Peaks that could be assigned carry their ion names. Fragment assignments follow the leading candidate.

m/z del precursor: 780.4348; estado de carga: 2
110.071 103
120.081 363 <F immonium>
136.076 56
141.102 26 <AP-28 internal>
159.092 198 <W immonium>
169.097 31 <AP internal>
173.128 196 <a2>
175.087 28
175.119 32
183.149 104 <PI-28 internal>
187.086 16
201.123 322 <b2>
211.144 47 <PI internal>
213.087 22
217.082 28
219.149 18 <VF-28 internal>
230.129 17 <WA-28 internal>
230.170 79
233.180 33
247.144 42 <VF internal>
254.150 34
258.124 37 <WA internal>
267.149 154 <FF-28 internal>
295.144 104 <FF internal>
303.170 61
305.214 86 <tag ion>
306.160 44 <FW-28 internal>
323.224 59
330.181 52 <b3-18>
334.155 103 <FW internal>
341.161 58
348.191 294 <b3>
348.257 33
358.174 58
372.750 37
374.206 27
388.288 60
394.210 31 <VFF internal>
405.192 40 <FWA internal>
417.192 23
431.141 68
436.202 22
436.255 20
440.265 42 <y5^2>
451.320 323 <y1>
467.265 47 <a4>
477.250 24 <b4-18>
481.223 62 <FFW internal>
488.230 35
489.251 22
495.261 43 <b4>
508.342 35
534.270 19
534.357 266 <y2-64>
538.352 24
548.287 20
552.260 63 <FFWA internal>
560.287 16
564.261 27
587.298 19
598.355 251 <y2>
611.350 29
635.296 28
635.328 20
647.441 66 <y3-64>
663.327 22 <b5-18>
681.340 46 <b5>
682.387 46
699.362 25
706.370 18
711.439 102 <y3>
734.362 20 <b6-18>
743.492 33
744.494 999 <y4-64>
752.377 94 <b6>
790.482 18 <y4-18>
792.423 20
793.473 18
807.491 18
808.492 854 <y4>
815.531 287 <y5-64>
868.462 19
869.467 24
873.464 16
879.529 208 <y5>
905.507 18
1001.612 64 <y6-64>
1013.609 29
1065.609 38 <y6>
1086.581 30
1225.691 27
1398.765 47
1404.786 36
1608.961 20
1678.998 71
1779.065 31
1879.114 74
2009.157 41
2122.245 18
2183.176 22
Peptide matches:
1. TVFFWAPIM[+15.9949]K[+304.2071] (confidence 0.99)
Formula: C71[13C]7H115N13[15N]2O16S | Matched intensity: 76% | Cleavages seen: 8 of 9 | Neutral mass: 1558.855 Da | Order not shown by the fragments: T1-V2

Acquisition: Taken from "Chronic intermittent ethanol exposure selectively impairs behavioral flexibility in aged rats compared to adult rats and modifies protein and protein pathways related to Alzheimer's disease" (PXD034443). Material from Rattus norvegicus was analysed. The sample: material: hippocampus; time: young adult (8 weeks old at start); tmt mix: ethanol gavage and water gavage rats; fraction: 20. The protease used was trypsin. MS/MS acquired on Q Exactive HF.